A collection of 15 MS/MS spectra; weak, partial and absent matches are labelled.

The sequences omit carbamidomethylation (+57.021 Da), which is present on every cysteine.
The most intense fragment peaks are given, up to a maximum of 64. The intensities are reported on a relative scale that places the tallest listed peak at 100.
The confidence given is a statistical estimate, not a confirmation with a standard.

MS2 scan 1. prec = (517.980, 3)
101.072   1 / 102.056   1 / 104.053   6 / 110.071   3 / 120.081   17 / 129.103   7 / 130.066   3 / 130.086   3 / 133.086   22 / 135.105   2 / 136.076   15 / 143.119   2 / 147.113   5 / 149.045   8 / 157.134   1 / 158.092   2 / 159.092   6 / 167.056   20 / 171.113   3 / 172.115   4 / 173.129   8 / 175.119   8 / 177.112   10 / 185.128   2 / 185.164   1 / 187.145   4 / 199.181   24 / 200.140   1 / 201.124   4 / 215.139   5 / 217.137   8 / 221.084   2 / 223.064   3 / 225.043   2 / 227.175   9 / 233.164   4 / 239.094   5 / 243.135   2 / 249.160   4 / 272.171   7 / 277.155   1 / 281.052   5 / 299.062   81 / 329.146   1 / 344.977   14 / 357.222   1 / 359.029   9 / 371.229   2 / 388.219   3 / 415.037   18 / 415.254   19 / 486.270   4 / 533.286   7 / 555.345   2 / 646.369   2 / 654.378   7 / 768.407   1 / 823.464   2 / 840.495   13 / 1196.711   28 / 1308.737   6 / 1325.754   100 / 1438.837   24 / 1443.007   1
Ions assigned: 102.056 -> immonium E, 158.092 -> y(1)-NH3, 175.119 -> y(1), 199.181 -> a(2), 227.175 -> b(2), 357.222 -> SLR internal, 486.270 -> ESLR internal, 555.345 -> y(10)^2+, 654.378 -> y(12)-H2O^2+, 823.464 -> y(8)-NH3, 840.495 -> y(8), 1196.711 -> y(11), 1308.737 -> y(12)-NH3, 1325.754 -> y(12), 1438.837 -> y(13)
Best match: LLESLRPPLGLTSR
Certainty: 0.90

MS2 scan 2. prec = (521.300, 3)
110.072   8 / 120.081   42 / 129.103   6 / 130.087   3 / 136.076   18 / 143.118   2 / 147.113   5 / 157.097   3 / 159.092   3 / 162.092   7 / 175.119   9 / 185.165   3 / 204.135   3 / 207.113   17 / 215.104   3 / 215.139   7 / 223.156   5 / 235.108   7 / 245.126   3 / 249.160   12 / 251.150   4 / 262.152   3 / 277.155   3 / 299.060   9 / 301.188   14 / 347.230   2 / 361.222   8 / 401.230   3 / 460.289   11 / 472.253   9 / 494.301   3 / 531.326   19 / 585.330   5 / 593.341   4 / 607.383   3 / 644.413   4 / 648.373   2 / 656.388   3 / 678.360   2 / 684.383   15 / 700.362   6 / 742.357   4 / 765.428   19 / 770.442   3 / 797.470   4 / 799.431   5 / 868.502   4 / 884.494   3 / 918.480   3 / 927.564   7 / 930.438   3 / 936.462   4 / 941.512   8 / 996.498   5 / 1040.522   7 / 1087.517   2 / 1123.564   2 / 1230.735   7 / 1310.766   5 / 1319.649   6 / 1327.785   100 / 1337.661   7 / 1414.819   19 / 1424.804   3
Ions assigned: 120.081 -> immonium F, 175.119 -> y(1), 207.113 -> a(2), 235.108 -> b(2), 245.126 -> y(2)-NH3, 262.152 -> y(2), 361.222 -> y(3), 401.230 -> PFR internal, 460.289 -> y(4), 531.326 -> y(5), 644.413 -> y(6), 684.383 -> PFRPSV internal, 918.480 -> b(8), 927.564 -> y(9), 1230.735 -> y(11), 1310.766 -> y(12)-NH3, 1327.785 -> y(12), 1414.819 -> y(13)
Best match: FSPFRPSVIAVVSR
Certainty: 0.99

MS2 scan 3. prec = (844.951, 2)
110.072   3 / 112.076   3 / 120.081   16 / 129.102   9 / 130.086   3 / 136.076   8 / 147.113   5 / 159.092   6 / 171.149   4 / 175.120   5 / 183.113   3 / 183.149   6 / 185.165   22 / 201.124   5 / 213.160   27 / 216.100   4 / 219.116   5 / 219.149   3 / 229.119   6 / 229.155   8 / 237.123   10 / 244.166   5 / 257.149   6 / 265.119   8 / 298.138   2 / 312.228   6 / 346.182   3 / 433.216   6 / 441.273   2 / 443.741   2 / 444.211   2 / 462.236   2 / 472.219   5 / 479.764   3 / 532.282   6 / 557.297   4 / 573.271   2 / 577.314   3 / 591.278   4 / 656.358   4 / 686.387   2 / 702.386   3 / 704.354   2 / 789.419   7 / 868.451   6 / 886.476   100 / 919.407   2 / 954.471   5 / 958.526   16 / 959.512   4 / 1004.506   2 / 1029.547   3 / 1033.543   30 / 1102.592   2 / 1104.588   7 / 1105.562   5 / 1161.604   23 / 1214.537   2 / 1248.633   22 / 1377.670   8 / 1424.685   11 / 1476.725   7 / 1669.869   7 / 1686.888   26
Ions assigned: 120.081 -> immonium F, 175.120 -> y(1), 185.165 -> a(2), 201.124 -> VE-CO internal, 213.160 -> b(2), 216.100 -> SGA internal, 229.119 -> VE internal, 312.228 -> b(3), 346.182 -> y(4), 433.216 -> y(5), 441.273 -> b(4), 443.741 -> y(10)^2+, 532.282 -> y(6), 656.358 -> b(7), 702.386 -> y(8), 789.419 -> y(9), 868.451 -> y(10)-H2O, 886.476 -> y(10), 1033.543 -> y(11), 1104.588 -> y(12), 1161.604 -> y(13), 1248.633 -> y(14), 1377.670 -> y(15), 1476.725 -> y(16)
Best match: VIVESGAFPSGIVSGGGR
Certainty: 0.99

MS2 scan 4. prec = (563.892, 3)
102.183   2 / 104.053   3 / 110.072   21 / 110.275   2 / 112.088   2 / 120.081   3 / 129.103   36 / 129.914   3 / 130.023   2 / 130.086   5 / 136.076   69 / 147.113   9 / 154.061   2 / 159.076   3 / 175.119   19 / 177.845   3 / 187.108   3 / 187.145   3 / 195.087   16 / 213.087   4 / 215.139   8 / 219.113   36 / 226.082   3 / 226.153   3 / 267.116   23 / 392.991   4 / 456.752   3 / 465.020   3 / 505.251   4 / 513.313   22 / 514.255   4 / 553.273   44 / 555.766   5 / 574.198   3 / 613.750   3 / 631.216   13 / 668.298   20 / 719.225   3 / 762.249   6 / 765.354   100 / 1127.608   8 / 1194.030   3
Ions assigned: 104.053 -> immonium M, 110.072 -> immonium H, 112.088 -> immonium R-NH3, 136.076 -> immonium Y, 175.119 -> y(1), 195.087 -> GH internal, 213.087 -> DP internal, 267.116 -> a(2), 553.273 -> y(4), 668.298 -> y(5), 765.354 -> y(6)
Best match: YMGHSM(ox)SDPDSQYR
Certainty: 0.45
Other candidates: YM(ox)GHSMSDPDSQYR, 0.40
Same sequence; the site is what is uncertain.

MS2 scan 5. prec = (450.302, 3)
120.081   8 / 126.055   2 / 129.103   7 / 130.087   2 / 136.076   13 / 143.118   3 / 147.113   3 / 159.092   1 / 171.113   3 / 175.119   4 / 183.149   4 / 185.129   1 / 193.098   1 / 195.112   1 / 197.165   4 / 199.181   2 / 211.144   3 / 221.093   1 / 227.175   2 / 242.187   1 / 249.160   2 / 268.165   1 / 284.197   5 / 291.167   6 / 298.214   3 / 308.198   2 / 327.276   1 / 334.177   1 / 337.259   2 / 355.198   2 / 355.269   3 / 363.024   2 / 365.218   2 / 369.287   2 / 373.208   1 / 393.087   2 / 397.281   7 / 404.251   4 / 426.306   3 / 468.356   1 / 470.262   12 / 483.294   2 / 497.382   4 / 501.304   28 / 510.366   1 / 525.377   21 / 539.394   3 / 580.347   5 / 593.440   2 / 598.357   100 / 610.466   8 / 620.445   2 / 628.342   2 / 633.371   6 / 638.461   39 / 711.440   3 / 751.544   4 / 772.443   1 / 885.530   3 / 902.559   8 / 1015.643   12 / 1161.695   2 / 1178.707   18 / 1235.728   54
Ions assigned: 129.103 -> y(1)-H2O, 130.087 -> y(1)-NH3, 143.118 -> AV-CO internal, 147.113 -> y(1), 171.113 -> AV internal, 183.149 -> IP-CO internal, 185.129 -> LA internal, 195.112 -> PP internal, 199.181 -> LL-CO internal, 211.144 -> IP internal, 227.175 -> LL internal, 242.187 -> b(2), 268.165 -> PLG internal, 284.197 -> LAV internal, 291.167 -> y(3), 298.214 -> LLA internal, 308.198 -> IPP internal, 327.276 -> a(3), 337.259 -> b(3)-H2O, 355.198 -> PLGS internal, 355.269 -> b(3), 365.218 -> PPLG internal, 397.281 -> LLAV internal, 404.251 -> y(4), 426.306 -> b(4), 483.294 -> y(5)-H2O, 497.382 -> a(5), 501.304 -> y(5), 525.377 -> b(5), 580.347 -> y(6)-H2O, 598.357 -> y(6), 610.466 -> a(6), 620.445 -> b(6)-H2O, 638.461 -> b(6), 711.440 -> y(7), 751.544 -> b(7)
Best match: KLLAVLIPPLGSK
Certainty: 0.99

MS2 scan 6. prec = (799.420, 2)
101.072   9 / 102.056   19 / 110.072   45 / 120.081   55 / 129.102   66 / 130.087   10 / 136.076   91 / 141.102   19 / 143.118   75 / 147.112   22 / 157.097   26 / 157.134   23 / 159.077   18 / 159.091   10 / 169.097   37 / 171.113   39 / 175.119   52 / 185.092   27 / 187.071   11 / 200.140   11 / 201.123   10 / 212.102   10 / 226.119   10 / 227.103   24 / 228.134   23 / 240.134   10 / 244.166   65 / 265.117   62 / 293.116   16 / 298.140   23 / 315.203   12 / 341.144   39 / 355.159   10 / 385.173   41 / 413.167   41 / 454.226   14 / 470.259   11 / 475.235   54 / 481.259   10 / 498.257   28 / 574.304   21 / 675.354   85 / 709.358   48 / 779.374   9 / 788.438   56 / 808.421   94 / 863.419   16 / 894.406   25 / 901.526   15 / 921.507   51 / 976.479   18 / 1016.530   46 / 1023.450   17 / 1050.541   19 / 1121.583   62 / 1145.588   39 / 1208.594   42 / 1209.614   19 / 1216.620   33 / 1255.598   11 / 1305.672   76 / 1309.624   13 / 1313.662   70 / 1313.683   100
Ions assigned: 102.056 -> immonium E, 129.102 -> y(1)-H2O, 130.087 -> y(1)-NH3, 143.118 -> a(2), 147.112 -> y(1), 171.113 -> b(2), 244.166 -> y(2), 298.140 -> PAE internal, 315.203 -> y(3), 413.167 -> PAED internal, 475.235 -> y(4), 574.304 -> y(5), 675.354 -> y(6), 788.438 -> y(7), 901.526 -> y(8), 1016.530 -> y(9), 1145.588 -> y(10), 1216.620 -> y(11), 1313.683 -> y(12)
Best match: GLNPAEDLITVCAPK
Certainty: 0.99

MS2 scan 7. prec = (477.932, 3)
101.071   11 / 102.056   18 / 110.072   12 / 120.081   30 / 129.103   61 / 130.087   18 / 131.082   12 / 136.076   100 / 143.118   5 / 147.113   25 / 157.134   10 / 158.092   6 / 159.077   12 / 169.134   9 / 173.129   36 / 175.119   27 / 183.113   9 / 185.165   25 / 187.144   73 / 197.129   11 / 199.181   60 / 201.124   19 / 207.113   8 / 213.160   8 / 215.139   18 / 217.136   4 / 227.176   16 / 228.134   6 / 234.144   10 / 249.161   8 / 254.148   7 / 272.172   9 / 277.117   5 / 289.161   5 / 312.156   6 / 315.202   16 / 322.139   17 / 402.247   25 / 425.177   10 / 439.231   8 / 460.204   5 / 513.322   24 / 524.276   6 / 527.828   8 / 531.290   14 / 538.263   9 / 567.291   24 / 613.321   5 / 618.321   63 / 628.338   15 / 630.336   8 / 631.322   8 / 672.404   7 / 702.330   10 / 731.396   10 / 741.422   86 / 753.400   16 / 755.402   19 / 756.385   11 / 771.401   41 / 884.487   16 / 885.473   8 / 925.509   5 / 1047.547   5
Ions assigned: 102.056 -> immonium E, 110.072 -> immonium H, 129.103 -> y(1)-H2O, 130.087 -> y(1)-NH3, 136.076 -> immonium Y, 147.113 -> y(1), 199.181 -> a(2), 227.176 -> b(2), 234.144 -> y(2), 322.139 -> SAY internal, 425.177 -> GTHE internal, 524.276 -> y(9)^2+, 771.401 -> y(7), 884.487 -> y(8), 1047.547 -> y(9)
Best match: LLSAYLGTHEISK
Certainty: 0.99

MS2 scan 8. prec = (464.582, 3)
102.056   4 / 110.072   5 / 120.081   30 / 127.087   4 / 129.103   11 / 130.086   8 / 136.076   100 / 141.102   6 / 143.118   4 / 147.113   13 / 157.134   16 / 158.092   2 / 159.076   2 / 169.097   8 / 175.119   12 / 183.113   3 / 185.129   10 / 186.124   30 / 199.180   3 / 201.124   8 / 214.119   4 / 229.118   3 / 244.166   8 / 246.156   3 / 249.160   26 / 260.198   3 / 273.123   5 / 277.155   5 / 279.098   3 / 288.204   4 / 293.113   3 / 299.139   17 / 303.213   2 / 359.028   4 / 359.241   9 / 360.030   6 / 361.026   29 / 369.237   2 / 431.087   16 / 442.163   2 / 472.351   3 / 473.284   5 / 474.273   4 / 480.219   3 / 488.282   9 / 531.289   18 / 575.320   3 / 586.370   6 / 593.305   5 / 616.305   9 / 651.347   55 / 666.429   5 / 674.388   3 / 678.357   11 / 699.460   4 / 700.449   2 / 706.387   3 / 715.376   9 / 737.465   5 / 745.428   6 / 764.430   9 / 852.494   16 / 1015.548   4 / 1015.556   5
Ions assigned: 110.072 -> immonium H, 129.103 -> y(1)-H2O, 130.086 -> y(1)-NH3, 136.076 -> immonium Y, 147.113 -> y(1), 186.124 -> a(2), 214.119 -> b(2), 260.198 -> y(2), 369.237 -> y(7)^2+, 442.163 -> YYD internal, 472.351 -> y(4), 666.429 -> y(6), 737.465 -> y(7), 852.494 -> y(8), 1015.556 -> y(9)
Best match: NVYYDAGHVLLK
Certainty: 0.99

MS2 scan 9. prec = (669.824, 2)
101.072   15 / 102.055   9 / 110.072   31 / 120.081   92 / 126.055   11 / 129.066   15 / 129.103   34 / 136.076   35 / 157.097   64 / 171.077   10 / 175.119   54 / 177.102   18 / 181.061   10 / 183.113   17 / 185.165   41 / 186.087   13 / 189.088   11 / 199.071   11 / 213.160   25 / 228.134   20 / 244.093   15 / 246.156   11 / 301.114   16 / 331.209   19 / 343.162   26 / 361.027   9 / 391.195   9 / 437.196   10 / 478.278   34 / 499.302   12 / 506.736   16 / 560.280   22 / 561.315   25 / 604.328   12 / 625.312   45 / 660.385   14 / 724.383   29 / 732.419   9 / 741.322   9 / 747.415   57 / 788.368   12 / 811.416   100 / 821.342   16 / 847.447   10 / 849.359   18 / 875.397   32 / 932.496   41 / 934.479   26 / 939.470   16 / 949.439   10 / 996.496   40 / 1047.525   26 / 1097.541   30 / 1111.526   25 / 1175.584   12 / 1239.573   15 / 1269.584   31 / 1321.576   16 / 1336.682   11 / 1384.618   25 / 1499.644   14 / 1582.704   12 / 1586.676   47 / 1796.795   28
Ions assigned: 101.072 -> immonium Q, 120.081 -> immonium F, 129.103 -> a(2), 157.097 -> b(2), 175.119 -> y(1), 228.134 -> b(3), 244.093 -> GAD internal, 301.114 -> DGQ internal, 331.209 -> y(3), 343.162 -> b(4), 478.278 -> y(4), 561.315 -> y(5)-CH4SO, 625.312 -> y(5), 660.385 -> y(6)-CH4SO, 724.383 -> y(6), 747.415 -> y(7)-CH4SO, 811.416 -> y(7), 932.496 -> y(9)-CH4SO, 939.470 -> y(8), 996.496 -> y(9), 1047.525 -> y(10)-CH4SO, 1111.526 -> y(10), 1175.584 -> y(12)-CH4SO, 1239.573 -> y(12)
Best match: VGADGQSVM(ox)FGVR
Certainty: 0.99

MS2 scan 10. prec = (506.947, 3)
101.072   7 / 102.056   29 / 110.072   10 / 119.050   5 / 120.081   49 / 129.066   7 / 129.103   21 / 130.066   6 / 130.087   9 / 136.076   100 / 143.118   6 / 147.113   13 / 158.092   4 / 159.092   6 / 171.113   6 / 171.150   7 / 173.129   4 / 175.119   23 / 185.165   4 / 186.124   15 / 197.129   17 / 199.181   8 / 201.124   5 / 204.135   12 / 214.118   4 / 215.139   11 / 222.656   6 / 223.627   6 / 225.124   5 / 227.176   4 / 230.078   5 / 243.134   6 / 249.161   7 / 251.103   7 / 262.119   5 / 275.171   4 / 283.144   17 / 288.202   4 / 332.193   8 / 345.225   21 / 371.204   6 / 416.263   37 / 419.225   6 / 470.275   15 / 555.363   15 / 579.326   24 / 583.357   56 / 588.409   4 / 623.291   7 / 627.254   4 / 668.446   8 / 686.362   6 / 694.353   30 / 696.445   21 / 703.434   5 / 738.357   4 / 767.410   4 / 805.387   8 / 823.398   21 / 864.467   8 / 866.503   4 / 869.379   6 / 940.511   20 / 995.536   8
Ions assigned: 101.072 -> AG-CO internal, 102.056 -> immonium E, 129.066 -> AG internal, 136.076 -> immonium Y, 143.118 -> GL-CO internal, 158.092 -> y(1)-NH3, 171.113 -> GL internal, 175.119 -> y(1), 199.181 -> LL-CO internal, 215.139 -> LE-CO internal, 225.124 -> LE-H2O internal, 227.176 -> LL internal, 243.134 -> LE internal, 288.202 -> y(2), 345.225 -> y(3), 371.204 -> b(3), 416.263 -> y(4), 470.275 -> b(4), 555.363 -> a(5), 579.326 -> y(5), 583.357 -> b(5), 668.446 -> a(6), 694.353 -> y(6), 696.445 -> b(6), 805.387 -> y(7)-H2O, 823.398 -> y(7), 940.511 -> b(8)
Best match: VRDVLLEDYAGLR
Certainty: 0.99

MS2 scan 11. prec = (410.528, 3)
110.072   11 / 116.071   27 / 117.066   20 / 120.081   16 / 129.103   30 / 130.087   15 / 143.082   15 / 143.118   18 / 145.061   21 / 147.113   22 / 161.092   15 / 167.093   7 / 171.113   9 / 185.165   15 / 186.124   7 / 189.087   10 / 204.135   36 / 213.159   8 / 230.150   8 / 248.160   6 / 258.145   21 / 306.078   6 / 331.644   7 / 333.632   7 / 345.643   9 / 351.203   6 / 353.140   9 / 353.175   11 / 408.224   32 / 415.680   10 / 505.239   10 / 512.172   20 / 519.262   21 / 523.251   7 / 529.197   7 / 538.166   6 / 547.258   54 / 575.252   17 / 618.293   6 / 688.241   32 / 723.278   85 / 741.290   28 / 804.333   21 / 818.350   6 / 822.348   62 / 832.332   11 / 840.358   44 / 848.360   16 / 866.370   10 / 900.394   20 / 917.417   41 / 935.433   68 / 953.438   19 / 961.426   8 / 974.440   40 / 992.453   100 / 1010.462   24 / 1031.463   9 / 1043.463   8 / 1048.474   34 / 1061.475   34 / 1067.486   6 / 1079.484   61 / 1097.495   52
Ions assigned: -
Best match: unidentified

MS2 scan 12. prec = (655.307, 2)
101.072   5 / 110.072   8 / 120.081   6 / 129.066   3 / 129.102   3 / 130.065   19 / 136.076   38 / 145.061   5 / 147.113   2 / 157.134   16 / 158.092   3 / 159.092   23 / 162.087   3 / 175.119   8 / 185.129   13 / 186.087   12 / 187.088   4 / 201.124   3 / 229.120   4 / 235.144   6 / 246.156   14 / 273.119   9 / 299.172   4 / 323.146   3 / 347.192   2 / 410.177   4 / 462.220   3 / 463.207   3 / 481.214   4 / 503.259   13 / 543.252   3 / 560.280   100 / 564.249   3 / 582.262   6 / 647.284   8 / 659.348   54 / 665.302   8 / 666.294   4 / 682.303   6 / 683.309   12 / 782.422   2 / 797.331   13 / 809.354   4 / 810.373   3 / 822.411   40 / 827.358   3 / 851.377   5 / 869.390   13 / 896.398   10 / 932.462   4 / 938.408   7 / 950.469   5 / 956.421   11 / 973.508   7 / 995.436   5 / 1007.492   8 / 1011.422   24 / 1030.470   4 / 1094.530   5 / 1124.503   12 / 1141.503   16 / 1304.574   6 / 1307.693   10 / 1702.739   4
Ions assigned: -
Best match: no reliable match

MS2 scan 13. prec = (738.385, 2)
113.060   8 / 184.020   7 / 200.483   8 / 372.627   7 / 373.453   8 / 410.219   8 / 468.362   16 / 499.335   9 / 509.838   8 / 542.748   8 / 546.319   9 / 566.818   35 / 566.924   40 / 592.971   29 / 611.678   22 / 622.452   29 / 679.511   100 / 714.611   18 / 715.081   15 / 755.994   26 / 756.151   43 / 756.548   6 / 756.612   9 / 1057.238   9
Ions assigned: -
Best match: no peptide assigned

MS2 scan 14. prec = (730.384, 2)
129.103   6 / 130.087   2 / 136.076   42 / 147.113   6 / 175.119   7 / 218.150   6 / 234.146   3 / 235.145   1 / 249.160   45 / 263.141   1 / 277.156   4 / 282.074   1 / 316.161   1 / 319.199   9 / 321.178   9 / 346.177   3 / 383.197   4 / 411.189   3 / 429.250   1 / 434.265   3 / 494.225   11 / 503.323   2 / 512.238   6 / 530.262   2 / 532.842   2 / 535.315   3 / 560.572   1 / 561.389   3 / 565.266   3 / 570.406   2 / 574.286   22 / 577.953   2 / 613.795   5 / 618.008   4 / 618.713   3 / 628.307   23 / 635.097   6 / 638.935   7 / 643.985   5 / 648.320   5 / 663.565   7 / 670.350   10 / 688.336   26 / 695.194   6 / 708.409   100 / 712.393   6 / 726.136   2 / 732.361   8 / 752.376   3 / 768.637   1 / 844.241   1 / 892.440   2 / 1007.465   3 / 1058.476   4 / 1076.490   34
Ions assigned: -
Best match: no reliable match

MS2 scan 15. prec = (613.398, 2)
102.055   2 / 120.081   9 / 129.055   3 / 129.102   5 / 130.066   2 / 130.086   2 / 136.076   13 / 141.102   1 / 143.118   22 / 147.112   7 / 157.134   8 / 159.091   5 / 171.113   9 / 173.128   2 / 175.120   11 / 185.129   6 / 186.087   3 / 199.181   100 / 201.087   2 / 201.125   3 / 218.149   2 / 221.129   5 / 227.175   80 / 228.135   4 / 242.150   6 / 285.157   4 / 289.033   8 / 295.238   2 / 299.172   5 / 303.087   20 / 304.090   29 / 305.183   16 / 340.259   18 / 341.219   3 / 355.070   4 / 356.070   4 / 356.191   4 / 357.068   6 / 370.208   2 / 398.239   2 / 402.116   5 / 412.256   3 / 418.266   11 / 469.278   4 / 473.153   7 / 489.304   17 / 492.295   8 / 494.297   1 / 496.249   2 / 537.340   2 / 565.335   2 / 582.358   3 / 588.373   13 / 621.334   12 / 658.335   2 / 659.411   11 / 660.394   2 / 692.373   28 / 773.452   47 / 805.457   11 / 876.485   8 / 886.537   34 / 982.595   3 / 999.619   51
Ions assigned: -
Best match: no peptide assigned

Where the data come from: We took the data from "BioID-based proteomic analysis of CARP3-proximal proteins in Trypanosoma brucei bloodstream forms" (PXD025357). Sample organism: Trypanosoma brucei. Proteins were digested with trypsin. Data were collected on Q Exactive. Peaks come from MaxQuant's processed lists, in which most multiply charged fragments are given as 1+.